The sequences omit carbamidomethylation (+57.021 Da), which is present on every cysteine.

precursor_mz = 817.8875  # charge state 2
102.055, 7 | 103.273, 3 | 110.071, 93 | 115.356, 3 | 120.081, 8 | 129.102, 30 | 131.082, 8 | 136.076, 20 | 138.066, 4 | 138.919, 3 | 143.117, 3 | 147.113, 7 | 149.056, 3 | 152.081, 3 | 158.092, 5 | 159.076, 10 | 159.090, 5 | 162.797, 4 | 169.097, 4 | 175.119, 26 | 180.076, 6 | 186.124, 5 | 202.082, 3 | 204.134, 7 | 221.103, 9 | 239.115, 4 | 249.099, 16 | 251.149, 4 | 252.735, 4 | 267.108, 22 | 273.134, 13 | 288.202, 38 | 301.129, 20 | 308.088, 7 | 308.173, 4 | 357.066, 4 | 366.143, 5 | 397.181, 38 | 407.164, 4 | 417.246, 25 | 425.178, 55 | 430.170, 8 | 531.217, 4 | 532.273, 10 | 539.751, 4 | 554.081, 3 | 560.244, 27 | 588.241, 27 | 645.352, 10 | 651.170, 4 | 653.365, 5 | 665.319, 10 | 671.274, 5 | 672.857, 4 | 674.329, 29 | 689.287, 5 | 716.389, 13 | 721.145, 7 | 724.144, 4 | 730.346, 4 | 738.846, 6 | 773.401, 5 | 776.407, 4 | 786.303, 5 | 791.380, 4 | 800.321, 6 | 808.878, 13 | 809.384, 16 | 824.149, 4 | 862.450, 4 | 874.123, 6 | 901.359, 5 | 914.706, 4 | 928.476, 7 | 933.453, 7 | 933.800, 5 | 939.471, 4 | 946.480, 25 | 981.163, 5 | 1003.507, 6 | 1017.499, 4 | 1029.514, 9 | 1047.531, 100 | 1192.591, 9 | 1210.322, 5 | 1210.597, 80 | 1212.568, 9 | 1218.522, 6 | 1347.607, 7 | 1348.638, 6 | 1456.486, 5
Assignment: SAEHYTETALDEIR, confident, 99%
PTMs: none; Elemental formula: C69H107N19O27; Intensity explained: 76%; Backbone bonds with an ion: 11 of 13; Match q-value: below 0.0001; Protein's organism: Homo sapiens; Observed mass: 1633.760 Da
Peak identities: imm. E 102.055; imm. H 110.071; a2 131.082; imm. Y 136.076; y1-NH3 158.092; b2 159.076; y1 175.119; int(EH-CO) 239.115; int(EH-H2O) 249.099; int(EH) 267.108; int(HY-CO) 273.134; y2 288.202; int(HY) 301.129; a4 397.181; b4-H2O 407.164; y3 417.246; b4 425.178; int(EHY) 430.170; int(EHYT) 531.217; y4 532.273; a5 560.244; b5 588.241; y5 645.352; y11-H2O^2+ 665.319; b6-H2O 671.274; y11^2+ 674.329; b6 689.287; y6 716.389; y12-NH3^2+ 730.346; y12^2+ 738.846; b7-H2O 800.321; parent-H2O^2+ 808.878; parent-H2O^2+ isotope 809.384; b8-H2O 901.359; y8-H2O 928.476; y8 946.480; y9-H2O 1029.514; y9 1047.531; y10-H2O 1192.591; y10 1210.597; b11 1218.522

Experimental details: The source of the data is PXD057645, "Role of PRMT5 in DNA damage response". Species of origin: Homo sapiens. The study examines PRMT5, a symmetric arginine dimethyltransferase, and its interacting nuclear and mitochondrial proteins in human cells, and evaluates arginine methylation of these partners. Conditions of this sample: treatment: untreated. enzyme=trypsin. The instrument in this experiment was Orbitrap Exploris 240; ions were fragmented by HCD.